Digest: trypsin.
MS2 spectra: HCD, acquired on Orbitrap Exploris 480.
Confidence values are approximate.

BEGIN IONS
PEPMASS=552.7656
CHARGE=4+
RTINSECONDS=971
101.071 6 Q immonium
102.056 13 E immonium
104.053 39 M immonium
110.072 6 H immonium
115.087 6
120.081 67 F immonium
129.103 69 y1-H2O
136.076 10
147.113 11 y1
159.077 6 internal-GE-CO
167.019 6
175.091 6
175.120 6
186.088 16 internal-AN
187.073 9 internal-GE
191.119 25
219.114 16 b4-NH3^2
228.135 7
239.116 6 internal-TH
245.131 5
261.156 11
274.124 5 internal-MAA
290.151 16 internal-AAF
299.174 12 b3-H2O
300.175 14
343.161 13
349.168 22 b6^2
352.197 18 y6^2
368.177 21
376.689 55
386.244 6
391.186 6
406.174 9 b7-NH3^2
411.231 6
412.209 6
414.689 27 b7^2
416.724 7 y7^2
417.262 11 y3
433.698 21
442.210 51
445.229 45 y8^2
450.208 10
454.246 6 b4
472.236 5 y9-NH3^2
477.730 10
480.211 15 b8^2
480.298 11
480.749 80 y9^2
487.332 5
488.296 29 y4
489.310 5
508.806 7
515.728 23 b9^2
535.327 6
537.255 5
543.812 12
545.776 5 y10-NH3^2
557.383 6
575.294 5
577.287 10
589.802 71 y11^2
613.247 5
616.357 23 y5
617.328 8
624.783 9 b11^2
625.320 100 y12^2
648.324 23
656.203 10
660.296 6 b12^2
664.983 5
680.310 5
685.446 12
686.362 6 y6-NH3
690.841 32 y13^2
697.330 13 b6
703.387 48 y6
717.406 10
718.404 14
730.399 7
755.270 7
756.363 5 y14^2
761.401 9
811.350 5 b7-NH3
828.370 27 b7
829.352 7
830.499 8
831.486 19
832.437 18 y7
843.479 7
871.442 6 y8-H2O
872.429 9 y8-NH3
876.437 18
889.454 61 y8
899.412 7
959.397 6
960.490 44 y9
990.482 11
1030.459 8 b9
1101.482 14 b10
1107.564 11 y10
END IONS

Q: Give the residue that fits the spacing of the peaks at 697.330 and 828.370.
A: The two peaks differ by 131.040; this matches methionine (M), residue mass 131.040.

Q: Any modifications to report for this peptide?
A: No, none to report.

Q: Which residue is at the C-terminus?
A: K, lysine.

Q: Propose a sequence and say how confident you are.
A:
1. SKTHENMMAAFAGESQANRK | almost certain
Likely co-fragmented peptide: LNDLASVDEK (2+), giving b2 = 228.135 | b3 = 343.161 | y3 = 391.186 | y5 = 577.287 | y6 = 648.324 | y8 = 876.437 | y9 = 990.482